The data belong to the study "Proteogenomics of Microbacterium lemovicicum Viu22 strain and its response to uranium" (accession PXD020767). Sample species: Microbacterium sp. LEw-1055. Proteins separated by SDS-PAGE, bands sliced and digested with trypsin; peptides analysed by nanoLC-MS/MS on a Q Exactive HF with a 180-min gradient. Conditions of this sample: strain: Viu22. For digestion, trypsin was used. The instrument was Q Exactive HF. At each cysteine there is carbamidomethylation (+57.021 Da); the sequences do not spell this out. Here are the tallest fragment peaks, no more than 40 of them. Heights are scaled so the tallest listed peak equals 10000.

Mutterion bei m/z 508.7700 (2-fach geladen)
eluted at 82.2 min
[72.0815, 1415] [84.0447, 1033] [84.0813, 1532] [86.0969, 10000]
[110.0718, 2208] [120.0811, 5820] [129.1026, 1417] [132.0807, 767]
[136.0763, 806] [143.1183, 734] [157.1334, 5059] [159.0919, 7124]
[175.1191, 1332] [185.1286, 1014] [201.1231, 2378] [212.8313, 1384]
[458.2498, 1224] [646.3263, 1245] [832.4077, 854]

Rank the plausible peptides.
ALWSTPWR
Confidence in the match: secure, 98%

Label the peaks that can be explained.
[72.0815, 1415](unknown) [84.0447, 1033](unknown) [84.0813, 1532](unknown) [86.0969, 10000](immonium L/I)
[110.0718, 2208](unknown) [120.0811, 5820](unknown) [129.1026, 1417](unknown) [132.0807, 767](unknown)
[136.0763, 806](unknown) [143.1183, 734](unknown) [157.1334, 5059](a2) [159.0919, 7124](immonium W)
[175.1191, 1332](y1) [185.1286, 1014](b2) [201.1231, 2378](unknown) [212.8313, 1384](unknown)
[458.2498, 1224](y3) [646.3263, 1245](y5) [832.4077, 854](y6)

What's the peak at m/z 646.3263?
At m/z 646.3263: y5, corresponding to the last 5 residues (STPWR), charge 1+.

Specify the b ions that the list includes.
b2.